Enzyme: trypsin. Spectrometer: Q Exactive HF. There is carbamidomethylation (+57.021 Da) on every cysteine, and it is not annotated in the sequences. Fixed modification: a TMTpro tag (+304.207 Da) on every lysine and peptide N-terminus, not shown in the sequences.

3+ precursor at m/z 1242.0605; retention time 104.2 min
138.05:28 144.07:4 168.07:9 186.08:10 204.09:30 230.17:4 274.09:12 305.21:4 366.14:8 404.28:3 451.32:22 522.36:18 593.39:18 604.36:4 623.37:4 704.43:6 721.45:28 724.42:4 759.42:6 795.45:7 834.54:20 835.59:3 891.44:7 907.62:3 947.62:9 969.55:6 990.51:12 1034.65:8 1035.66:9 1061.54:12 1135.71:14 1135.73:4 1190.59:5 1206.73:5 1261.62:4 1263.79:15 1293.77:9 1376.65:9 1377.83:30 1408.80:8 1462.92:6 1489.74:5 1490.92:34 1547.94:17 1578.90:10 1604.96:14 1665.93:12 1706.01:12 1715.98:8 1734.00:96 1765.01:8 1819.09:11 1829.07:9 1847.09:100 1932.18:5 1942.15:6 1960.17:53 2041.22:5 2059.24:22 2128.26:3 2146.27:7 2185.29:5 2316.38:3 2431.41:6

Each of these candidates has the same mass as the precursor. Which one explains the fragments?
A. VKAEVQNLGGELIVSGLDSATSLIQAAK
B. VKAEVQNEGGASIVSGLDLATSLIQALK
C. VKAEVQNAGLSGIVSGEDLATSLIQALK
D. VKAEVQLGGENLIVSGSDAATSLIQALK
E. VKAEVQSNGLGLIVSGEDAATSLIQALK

VKAEVQNLGGELIVSGLDSATSLIQAAK (A). Matched b and y ions stand at 29 for A, 7 for B, 7 for C, 14 for D and 5 for E.

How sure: 99%
Matched peaks: 1847.09: b12, 1734.00: b11, 1960.17: b13, 1490.92: b8, 1377.83: b7, 721.45: y4, 2059.24: b14, 451.32: y1, 834.54: y5, 593.39: y3, 522.36: y2, 1547.94: b9, 1263.79: b6, 1135.71: y8, 1604.96: b10, 1706.01: a11, 1665.93: y14, 1819.09: a12, 1578.90: y13, 1035.66: y7 isotope, 1829.07: b12-H2O, 947.62: y6, 1293.77: y10, 1408.80: y11, 1715.98: b11-H2O, 1034.65: y7, 1765.01: y15, 2146.27: b15, 2431.41: b18, 704.43: y4-NH3, 1942.15: b13-H2O, 1462.92: a8, 1206.73: y9, 2185.29: b16-H2O, 2041.22: b14-H2O, 1932.18: a13, 1135.73: b5, 305.21: cleaved tag, 907.62: b3, 404.28: b1, 2128.26: b15-H2O, 2316.38: b17